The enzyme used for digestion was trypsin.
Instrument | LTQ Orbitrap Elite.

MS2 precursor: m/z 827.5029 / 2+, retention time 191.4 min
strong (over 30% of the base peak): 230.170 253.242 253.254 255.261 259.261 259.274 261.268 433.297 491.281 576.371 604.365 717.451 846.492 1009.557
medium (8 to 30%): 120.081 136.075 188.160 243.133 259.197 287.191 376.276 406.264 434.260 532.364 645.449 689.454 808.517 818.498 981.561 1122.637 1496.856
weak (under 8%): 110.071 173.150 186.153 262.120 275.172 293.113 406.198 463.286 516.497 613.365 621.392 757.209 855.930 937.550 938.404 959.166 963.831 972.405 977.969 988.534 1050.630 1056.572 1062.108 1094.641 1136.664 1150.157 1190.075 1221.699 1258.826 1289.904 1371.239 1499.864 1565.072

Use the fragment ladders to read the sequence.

For the precursor at m/z 827.5029 in charge state 2+, the neutral mass is 1652.991 Da.

y series, reading in from the C-terminus, initial value water plus a proton (19.018):
y1 376.276: +357.258 = K(+229.16)
y2 433.297: +57.021 = G
y3 532.364: +99.067 = V
y4 645.449: +113.085 = L/I
y5 808.517: +163.068 = Y
y6 937.550: +129.033 = E
y7 1050.630: +113.080 = L/I
Beyond the last y ion, up to the whole peptide (MH+): 603.37 = an unassigned stretch

b-ion ladder, read starting at the N-terminus, from a single proton (1.007):
b1 287.191: +286.184 = G with the terminal +229.16
b2 434.260: +147.069 = F
b3 491.281: +57.021 = G
b4 604.365: +113.084 = L/I
b5 717.451: +113.086 = L/I
b6 846.492: +129.041 = E
b7 1009.557: +163.065 = Y
b8 1122.637: +113.080 = L/I
b9 1221.699: +99.062 = V
How far from the last b ion to MH+ minus water? 414.29 = a gap that fits G + K(+229.16) (order open)

Peptide matched to the spectrum: [TMT6plex]-GFGLLEYIVGK[TMT6plex], computed mass 1652.991 Da. Caveat: nothing in these steps tells L from I.

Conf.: 99%
Peak assignments:
* 230.170 = tag ion
* 846.492 = b6
* 604.365 = b4
* 576.371 = a4
* 491.281 = b3
* 1009.557 = b7
* 433.297 = y2
* 717.451 = b5
* 287.191 = b1
* 981.561 = a7
* 818.498 = precursor-H2O²⁺
* 406.264 = a2
* 532.364 = y3
* 376.276 = y1
* 1122.637 = b8
* 434.260 = b2
* 136.075 = immonium Y
* 645.449 = y4
* 808.517 = y5
* 689.454 = a5
* 259.197 = a1
* 120.081 = immonium F
* 1050.630 = y7
* 937.550 = y6
* 406.198 = internal LEY
* 1221.699 = b9
* 1094.641 = a8
* 463.286 = a3